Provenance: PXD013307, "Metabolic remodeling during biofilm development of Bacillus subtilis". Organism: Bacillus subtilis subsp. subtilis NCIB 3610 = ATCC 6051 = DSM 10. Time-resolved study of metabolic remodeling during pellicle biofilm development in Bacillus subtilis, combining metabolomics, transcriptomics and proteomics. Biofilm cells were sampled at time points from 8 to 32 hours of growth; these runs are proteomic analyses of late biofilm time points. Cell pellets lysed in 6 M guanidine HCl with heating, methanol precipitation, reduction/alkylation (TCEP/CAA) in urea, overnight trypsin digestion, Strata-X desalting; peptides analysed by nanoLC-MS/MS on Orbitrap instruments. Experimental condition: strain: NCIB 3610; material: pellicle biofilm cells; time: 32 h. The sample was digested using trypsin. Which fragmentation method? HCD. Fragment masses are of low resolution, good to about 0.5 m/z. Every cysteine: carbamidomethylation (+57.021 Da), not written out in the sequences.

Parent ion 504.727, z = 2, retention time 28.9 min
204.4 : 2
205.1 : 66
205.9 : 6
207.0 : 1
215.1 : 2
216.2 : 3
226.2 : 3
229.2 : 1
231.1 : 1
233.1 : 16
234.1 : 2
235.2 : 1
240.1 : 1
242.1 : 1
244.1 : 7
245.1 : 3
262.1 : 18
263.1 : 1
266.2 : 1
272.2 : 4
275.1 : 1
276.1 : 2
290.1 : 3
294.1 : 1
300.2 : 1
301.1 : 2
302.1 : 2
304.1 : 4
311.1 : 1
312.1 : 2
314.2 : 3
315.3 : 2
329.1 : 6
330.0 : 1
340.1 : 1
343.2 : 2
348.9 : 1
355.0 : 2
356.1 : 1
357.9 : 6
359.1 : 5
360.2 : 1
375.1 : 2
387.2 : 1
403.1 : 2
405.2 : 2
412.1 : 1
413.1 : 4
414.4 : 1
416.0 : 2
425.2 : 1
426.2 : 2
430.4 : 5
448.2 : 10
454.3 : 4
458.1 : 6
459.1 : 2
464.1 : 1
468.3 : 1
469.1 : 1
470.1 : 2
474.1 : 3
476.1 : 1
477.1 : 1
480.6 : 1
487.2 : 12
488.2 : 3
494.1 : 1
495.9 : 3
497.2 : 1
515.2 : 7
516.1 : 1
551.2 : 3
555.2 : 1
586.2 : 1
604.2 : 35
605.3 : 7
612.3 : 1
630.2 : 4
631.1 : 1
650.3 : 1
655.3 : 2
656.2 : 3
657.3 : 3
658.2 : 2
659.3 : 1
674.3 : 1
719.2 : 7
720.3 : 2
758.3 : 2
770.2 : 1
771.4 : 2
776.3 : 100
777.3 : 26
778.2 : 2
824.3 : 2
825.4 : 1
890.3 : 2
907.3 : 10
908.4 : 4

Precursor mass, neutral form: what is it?
Take the m/z, subtract 1.00728, multiply what remains by 2, and you get 1007.439 Da.

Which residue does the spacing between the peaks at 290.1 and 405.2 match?
Taking the difference yields 115.1, in agreement with aspartate (D), residue mass 115.0.

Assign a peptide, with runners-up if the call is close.
TMGDVGWDK
Certainty: 99%

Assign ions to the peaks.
{"205.1": "a2", "233.1": "b2", "262.1": "y2 or a3", "272.2": "b3-H2O", "290.1": "b3", "405.2": "b4", "448.2": "y3", "487.2": "y4-H2O", "604.2": "y5", "605.3": "y5 isotope", "758.3": "y7-H2O", "776.3": "y7", "777.3": "y7 isotope", "907.3": "y8", "908.4": "y8 isotope"}

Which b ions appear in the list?
b2, b3 and b4.